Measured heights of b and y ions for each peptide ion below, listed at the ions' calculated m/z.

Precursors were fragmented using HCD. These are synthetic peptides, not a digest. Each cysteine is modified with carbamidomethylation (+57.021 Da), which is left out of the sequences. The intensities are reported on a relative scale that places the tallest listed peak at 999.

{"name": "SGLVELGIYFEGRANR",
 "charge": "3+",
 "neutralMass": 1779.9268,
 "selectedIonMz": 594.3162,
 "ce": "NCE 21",
 "x": [145.06, 175.12, 258.14, 287.16, 351.69, 357.21, 425.22, 486.26, 506.75, 563.29, 573.32, 591.80, 599.34, 648.35, 656.36, 712.87, 762.40, 769.45, 818.94, 847.45],
 "h": [19, 2, 322, 6, 3, 146, 13, 90, 49, 62, 3, 592, 83, 380, 14, 999, 639, 10, 50, 17],
 "label": ["b2", "y1", "b3", "y5++", "y6++", "b4", "y7++", "b5", "y8++", "y9++", "y5", "y10++", "b6", "y11++", "b7", "y12++", "y13++", "b8", "y14++", "y15++"]}

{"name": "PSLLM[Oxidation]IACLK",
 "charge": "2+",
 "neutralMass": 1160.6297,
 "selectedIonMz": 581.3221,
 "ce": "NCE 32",
 "x": [147.11, 185.09, 260.20, 298.18, 411.26, 420.23, 432.74, 489.28, 491.26, 532.80, 558.30, 604.35, 671.38, 742.42, 751.38, 864.47, 902.45, 977.55, 1064.58],
 "h": [510, 781, 271, 859, 296, 482, 185, 86, 625, 56, 266, 630, 146, 202, 999, 858, 145, 517, 810],
 "label": ["y1", "b2", "y2", "b3", "b4", "y3", "y7++", "y8++", "y4", "y9++", "b5", "y5", "b6", "b7", "y6", "y7", "b8", "y8", "y9"]}

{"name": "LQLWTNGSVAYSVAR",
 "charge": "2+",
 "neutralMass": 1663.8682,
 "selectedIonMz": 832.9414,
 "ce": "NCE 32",
 "x": [175.12, 242.15, 355.23, 666.36, 765.43, 909.48, 1023.52, 1124.57, 1310.65, 1423.73],
 "h": [184, 999, 255, 176, 141, 202, 413, 786, 451, 470],
 "label": ["y1", "b2", "b3", "y6", "y7", "y9", "y10", "y11", "y12", "y13"]}

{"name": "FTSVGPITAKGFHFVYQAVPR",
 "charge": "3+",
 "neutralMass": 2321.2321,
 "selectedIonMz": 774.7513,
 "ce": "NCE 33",
 "x": [175.12, 249.12, 272.17, 336.16, 367.20, 371.24, 442.28, 490.27, 558.80, 570.34, 660.85, 672.36, 724.89, 733.40, 760.41, 810.94, 832.47, 867.48, 916.00, 940.99, 944.52, 979.54, 994.05, 1037.57, 1088.09, 1116.59, 1263.66, 1320.68, 1448.78, 1519.82, 1620.86],
 "h": [134, 392, 348, 120, 34, 84, 148, 28, 99, 201, 72, 46, 211, 477, 261, 413, 324, 120, 473, 53, 999, 382, 177, 410, 93, 256, 113, 532, 149, 82, 59],
 "label": ["y1", "b2", "y2", "b3", "y6++", "y3", "y4", "y8++", "y9++", "y5", "y11++", "b13++", "y12++", "y6", "y13++", "y14++", "y7", "y15++", "y16++", "b17++", "y17++", "y8", "y18++", "y19++", "y20++", "y9", "y10", "y11", "y12", "y13", "y14"]}